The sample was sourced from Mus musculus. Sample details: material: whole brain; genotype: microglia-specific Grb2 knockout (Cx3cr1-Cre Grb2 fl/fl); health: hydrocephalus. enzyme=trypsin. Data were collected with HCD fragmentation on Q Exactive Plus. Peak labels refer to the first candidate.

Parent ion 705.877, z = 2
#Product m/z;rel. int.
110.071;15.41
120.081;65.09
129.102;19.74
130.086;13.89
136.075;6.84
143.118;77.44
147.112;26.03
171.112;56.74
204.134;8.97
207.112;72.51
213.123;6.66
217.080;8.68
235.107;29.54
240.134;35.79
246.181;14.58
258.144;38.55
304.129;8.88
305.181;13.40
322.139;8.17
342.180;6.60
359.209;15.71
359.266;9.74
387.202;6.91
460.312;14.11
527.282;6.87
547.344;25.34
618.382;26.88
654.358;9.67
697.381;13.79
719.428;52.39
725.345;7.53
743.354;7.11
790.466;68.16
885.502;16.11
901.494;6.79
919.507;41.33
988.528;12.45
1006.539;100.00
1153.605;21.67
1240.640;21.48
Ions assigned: F immonium at 120.081 | y1-H2O at 129.102 | y1-NH3 at 130.086 | a2 at 143.118 | y1 at 147.112 | b2 at 171.112 | SF-CO internal at 207.112 | SE internal at 217.080 | SF internal at 235.107 | b3-H2O at 240.134 | y2 at 246.181 | b3 at 258.144 | SFS-H2O internal at 304.129 | SFS internal at 322.139 | y3 at 359.266 | b4-H2O at 387.202 | y4 at 460.312 | y5 at 547.344 | y6 at 618.382 | y7 at 719.428 | y8 at 790.466 | y9-H2O at 901.494 | y9 at 919.507 | y10-H2O at 988.528 | y10 at 1006.539 | y11 at 1153.605 | y12 at 1240.640
Leading candidate: GLSFSEATASTLVK
Match probability: 99%
Modifications: none; Calculated monoisotopic mass: 1409.7402 Da; Matched intensity: 87%; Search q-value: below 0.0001; Source protein: Gamma-adducin (Add3, Q9QYB5); Location: 178-191; Organism: Mus musculus; Neutral mass: 1409.739 Da; Stretches of unproven order: G1-L2